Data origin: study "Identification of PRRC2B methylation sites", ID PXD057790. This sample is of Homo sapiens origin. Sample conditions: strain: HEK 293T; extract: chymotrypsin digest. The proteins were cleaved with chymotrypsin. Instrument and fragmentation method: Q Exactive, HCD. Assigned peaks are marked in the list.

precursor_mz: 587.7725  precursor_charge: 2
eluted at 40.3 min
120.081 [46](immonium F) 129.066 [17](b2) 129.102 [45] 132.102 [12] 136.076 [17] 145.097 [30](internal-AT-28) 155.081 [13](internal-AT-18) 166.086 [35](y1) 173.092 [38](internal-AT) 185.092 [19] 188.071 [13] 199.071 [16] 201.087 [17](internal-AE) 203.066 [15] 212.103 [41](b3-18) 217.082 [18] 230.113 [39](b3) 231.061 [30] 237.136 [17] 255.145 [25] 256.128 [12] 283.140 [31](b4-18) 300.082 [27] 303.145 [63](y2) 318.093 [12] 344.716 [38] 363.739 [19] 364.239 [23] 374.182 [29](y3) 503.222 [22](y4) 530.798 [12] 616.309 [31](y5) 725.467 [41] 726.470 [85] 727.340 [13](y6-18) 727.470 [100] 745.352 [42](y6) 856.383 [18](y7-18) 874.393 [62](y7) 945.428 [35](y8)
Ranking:
1. GATAEELEAHF - 99%
PTMs: none; Molecular formula: C51H75N13O19; Intensity explained: 51%; Bond coverage: 9 of 10